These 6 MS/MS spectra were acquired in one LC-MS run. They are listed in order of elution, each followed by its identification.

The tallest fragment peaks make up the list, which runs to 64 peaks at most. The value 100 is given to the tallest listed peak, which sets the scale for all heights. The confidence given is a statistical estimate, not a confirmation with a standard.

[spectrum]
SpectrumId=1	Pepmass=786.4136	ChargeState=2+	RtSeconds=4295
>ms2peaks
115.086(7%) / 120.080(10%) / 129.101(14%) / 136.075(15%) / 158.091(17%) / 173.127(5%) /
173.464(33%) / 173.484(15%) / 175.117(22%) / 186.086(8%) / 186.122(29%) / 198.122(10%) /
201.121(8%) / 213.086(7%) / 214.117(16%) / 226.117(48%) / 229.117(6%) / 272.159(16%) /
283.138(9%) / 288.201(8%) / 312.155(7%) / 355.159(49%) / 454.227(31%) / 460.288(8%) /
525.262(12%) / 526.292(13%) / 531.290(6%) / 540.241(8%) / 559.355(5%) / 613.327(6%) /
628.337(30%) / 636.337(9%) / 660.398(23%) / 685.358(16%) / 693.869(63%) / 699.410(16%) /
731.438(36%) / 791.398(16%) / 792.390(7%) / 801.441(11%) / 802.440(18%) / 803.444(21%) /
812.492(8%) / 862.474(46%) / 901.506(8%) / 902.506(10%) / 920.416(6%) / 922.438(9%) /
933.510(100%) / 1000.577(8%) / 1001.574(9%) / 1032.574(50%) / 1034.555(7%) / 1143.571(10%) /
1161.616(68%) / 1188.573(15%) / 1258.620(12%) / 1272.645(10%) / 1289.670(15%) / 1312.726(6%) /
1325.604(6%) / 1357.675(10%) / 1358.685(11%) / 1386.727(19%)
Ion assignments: 175.12: y1 +R; 288.20: y2 +L; 460.29: y4 +TA; 559.36: y5 +V; 660.40: y6 +T; 731.44: y7 +A; 862.47: y8 +M; 933.51: y9 +A; 1032.57: y10 +V; 1161.62: y11 +E; 1289.67: y12 +Q; 1386.73: y13 +P; 693.87: y13 2+; 186.09: b2 +NA; 283.14: b3 +P; 540.24: b5 +QE; 1272.65: y12-NH3; 636.34: y12-H2O 2+; 685.36: y13-NH3 2+; 158.09: a2; 173.13: int TV-CO; 198.12: int PQ-CO; 201.12: int TV; 226.12: int PQ; 229.12: int EV; 272.16: int ATV; 355.16: int PQE; 454.23: int PQEV; 525.26: int PQEVA
Putative peptide: NAPQEVAMATVTALR
ID confidence: confident
PTMs: none
Probably co-isolated: KDLYANNVLSGGTTMYPGIADR/3 at m/z 786.06, with 628.34: y6; 791.40: y7; 922.44: y8; 1325.60: y13

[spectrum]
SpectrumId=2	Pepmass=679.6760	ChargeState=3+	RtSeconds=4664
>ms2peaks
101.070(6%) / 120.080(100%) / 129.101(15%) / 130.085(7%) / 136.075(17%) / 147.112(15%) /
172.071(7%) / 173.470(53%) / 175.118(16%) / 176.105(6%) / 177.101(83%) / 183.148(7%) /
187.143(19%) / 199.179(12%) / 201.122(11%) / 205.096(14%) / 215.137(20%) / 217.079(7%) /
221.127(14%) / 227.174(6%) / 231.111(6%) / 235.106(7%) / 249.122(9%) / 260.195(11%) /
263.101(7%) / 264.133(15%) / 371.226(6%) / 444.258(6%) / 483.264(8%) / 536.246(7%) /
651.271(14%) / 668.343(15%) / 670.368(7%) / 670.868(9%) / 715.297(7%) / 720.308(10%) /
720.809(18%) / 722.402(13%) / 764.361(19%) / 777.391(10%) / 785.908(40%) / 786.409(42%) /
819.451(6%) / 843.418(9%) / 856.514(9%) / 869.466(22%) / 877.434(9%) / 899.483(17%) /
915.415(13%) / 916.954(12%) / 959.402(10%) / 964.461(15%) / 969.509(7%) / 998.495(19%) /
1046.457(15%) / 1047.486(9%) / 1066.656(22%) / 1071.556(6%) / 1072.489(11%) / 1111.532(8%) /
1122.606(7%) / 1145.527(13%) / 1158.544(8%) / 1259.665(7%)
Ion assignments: 147.11: y1 +K; 260.20: y2 +L; 785.91: y13 2+; 843.42: y14 2+ +D; 916.95: y15 2+ +F; 205.10: b2 +GF; 129.10: y1-H2O; 130.09: y1-NH3; 371.23: y3-NH3; 777.39: y13-NH3 2+; 177.10: a2; 101.07: Imm-Q; 120.08: Imm-F; 136.08: Imm-Y; 786.41: y13 2+ M+1
Putative peptide: GFFDPNTHENLTYLQLK
ID confidence: fairly confident
PTMs: none

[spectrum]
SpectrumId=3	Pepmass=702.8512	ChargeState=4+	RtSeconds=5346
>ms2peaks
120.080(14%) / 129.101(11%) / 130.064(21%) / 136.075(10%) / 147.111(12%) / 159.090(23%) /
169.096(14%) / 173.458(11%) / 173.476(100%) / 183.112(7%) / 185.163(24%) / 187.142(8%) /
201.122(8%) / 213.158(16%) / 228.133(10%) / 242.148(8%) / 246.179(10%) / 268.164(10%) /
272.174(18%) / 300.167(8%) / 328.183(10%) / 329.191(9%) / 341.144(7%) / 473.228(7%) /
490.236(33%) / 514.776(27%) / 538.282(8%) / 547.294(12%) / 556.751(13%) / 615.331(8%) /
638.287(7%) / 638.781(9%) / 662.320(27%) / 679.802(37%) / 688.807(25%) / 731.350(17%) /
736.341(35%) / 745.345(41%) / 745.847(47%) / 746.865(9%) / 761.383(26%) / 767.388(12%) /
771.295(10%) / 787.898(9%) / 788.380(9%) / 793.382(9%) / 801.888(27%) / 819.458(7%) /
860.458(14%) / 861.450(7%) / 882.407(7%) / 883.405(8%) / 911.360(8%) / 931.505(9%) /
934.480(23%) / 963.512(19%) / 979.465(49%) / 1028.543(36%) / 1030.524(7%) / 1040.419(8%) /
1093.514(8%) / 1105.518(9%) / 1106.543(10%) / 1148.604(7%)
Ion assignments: 147.11: y1 +K; 246.18: y2 +V; 538.28: y4 +YE; 767.39: y6 +QT; 882.41: y7 +D; 979.47: y8 +P; 490.24: y8 2+; 1093.51: y9 +N; 556.75: b9 2+; 638.29: b10 2+ +Y; 688.81: b11 2+ +T; 745.35: b12 2+ +L; 801.89: b13 2+ +I; 129.10: y1-H2O; 679.80: b11-H2O 2+; 736.34: b12-H2O 2+; 793.38: b13-NH3 2+; 341.14: int PDQ; 136.08: Imm-Y; 745.85: b12 2+ M+1; 883.41: y7 M+1
Putative peptide: C[Carbamidomethyl]KDDELTHLYTLILNPDQTYEVK
ID confidence: confident
PTMs: carbamidomethylation on C1

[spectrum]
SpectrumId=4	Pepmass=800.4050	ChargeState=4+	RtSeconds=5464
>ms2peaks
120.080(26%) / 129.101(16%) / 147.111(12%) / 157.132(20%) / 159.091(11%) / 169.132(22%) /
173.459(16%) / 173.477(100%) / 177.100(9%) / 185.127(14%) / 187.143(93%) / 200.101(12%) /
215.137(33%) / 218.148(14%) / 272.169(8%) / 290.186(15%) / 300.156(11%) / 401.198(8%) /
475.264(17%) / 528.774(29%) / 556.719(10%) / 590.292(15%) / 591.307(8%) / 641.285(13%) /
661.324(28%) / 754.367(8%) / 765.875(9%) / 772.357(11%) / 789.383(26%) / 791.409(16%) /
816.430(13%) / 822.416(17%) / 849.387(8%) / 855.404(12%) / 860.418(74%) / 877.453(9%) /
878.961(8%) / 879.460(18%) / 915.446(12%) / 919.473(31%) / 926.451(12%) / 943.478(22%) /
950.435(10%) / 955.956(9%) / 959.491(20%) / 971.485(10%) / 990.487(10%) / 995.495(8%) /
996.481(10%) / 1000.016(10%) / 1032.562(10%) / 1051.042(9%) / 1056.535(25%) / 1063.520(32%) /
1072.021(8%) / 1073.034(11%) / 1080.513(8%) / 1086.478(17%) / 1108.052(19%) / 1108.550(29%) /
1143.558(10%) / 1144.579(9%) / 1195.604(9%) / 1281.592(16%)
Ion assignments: 147.11: y1 +K; 218.15: y2 +A; 475.26: y4 +WA; 590.29: y5 +D; 661.32: y6 +A; 789.38: y7 +Q; 860.42: y8 +A; 959.49: y9 +V; 1056.54: y10 +P; 528.77: y10 2+; 1143.56: y11 +S; 995.50: y26 3+; 215.14: b2 +TL; 950.44: b8; 1063.52: b9 +L; 971.49: b16 2+; 1072.02: b18 2+ +NS; 129.10: y1-H2O; 772.36: y7-NH3; 187.14: a2; 200.10: int AQ; 120.08: Imm-F; 159.09: Imm-W
Putative peptide: TLSEDEKFLFLDKDFINSPVAQADWAAK
ID confidence: confident
PTMs: none

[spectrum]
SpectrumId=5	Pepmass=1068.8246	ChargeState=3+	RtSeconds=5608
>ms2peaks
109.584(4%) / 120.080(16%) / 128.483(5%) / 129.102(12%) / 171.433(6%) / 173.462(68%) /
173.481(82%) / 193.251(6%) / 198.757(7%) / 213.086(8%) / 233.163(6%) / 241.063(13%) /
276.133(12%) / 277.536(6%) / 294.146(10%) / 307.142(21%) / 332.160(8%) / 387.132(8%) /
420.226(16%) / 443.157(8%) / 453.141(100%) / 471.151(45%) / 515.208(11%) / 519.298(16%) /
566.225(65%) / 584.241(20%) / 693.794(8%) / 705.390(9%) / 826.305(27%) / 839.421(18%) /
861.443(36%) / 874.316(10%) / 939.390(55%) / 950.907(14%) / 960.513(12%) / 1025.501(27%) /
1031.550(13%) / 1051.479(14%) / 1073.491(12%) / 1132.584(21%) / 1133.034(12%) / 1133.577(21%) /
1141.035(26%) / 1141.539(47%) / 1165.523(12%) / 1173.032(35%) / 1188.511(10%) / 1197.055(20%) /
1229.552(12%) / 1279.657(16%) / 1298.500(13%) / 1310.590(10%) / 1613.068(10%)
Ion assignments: 307.14: y2 +C[Carbamidomethyl]K; 420.23: y3 +L; 519.30: y4 +V; 861.44: y8; 960.51: y9 +V; 1031.55: y10 +A; 1132.58: y11 +T; 1279.66: y12 +F; 826.31: b7; 939.39: b8 +L; 1298.50: b11 +PM[Oxidation]D; 129.10: y1-H2O; 515.21: int PSTND; 120.08: Imm-F
Putative peptide: DADC[Carbamidomethyl]QHVLPM[Oxidation]DPSTNDLFTAVGDGIVLC[Carbamidomethyl]K
ID confidence: fairly confident
PTMs: carbamidomethylation on C4, oxidation on M10 and carbamidomethylation on C28

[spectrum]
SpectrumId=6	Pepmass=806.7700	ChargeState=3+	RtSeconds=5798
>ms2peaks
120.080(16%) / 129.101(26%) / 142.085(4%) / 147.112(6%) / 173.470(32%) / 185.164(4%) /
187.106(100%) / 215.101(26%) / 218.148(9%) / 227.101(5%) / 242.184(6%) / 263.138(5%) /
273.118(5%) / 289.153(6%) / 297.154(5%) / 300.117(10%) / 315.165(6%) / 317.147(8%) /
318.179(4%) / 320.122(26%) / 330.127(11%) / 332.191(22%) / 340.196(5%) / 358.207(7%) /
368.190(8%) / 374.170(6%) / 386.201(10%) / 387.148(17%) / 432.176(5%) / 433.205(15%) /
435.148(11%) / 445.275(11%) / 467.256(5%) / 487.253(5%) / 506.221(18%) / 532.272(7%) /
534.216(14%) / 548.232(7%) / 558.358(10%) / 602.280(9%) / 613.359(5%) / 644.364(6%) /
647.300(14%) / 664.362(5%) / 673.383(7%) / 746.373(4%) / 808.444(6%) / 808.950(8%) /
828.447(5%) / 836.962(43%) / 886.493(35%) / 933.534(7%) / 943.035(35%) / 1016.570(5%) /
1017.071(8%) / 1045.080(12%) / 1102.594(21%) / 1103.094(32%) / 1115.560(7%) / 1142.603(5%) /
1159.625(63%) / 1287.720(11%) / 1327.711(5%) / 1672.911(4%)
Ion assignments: 147.11: y1 +K; 218.15: y2 +A; 332.19: y3 +N; 445.28: y4 +I; 558.36: y5 +I; 673.38: y6 +D; 933.53: y8 +FI; 1159.63: y10 +PE; 1287.72: y11 +K; 644.36: y11 2+; 808.44: y15 2+; 1672.91: y16 +G; 836.96: y16 2+; 886.49: y17 2+ +V; 943.04: y18 2+ +L; 1016.57: y19 2+ +F; 1045.08: y20 2+ +G; 1102.59: y21 2+ +D; 215.10: b2 +DV; 330.13: b3 +D; 387.15: b4 +G; 534.22: b5 +F; 647.30: b6 +L; 746.37: b7 +V; 129.10: y1-H2O; 315.17: y3-NH3; 1142.60: y10-NH3; 828.45: y16-NH3 2+; 187.11: a2; 506.22: a5; 227.10: int PE; 242.18: int LK; 273.12: int GGAS; 318.18: int GFL; 320.12: int DGF; 374.17: int PEF; 433.21: int DGFL; 487.25: int PEFI; 602.28: int PEFID; 120.08: Imm-F; 808.95: y15 2+ M+1; 1017.07: y19 2+ M+1; 1103.09: y21 2+ M+1
Putative peptide: DVDGFLVGGASLKPEFIDIINAK
ID confidence: confident
PTMs: none

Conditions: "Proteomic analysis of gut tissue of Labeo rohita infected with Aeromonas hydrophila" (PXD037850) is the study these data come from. Organism(s): Labeo rohita. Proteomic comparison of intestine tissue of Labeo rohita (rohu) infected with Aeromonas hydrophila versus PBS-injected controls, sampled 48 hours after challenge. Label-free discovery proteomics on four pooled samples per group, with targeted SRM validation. Conditions of this sample: material: intestine tissue; treatment: vehicle (PBS injection); time: 48 hours post infection. Peptides were generated by digestion with trypsin. Spectra were acquired by HCD fragmentation; the instrument was Orbitrap Fusion.